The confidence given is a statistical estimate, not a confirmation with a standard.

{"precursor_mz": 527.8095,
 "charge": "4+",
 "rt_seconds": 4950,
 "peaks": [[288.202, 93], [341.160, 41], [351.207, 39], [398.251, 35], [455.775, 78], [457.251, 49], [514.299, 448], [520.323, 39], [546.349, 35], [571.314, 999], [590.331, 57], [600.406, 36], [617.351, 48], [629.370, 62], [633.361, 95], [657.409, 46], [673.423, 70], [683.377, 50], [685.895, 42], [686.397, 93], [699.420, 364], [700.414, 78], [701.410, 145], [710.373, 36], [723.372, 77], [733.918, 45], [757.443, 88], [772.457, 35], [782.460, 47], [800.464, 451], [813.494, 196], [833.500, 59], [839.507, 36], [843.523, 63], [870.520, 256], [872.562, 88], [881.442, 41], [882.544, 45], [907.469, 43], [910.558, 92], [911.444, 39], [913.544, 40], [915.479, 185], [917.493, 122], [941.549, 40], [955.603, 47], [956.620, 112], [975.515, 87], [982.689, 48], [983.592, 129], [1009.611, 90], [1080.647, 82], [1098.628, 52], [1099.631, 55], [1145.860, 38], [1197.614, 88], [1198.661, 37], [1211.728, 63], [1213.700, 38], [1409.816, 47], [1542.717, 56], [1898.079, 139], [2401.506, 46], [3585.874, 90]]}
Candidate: PILYRPVAVALDTKGPEIR
Confidence in the match: 99%
Modifications: none
Calculated mass: 2107.2154 Da
Backbone bonds with an ion: 11 of 18
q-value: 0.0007
Species: Homo sapiens
Measured neutral mass: 2107.209 Da
Termini: one end was not made by the enzyme
Identified fragments:
y2: 288.202
y4: 514.299
y5: 571.314
y6: 699.420
y7: 800.464
y8: 915.479
y10: 1099.631
y11: 1198.661
y17: 1898.079
y17+++: 633.361
b7: 839.507
b8: 910.558
b8++: 455.775
b9: 1009.611
b10: 1080.647
b13: 1409.816
y7-H2O: 782.460

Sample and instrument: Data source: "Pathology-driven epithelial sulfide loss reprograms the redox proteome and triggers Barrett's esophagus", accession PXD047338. Source organism: Homo sapiens. Biopsies lysed in HEN buffer with NBF-Cl; persulfidated proteins enriched (dimedone-based switch) or total proteome after methanol/chloroform precipitation; trypsin digestion, HLB desalting; nanoLC C18 gradient, timsTOF Pro 2 PASEF DDA; PEAKS Online. Conditions of this sample: material: esophageal biopsy. Peptides were generated by digestion with trypsin. Note that the instrument was timsTOF Pro 2.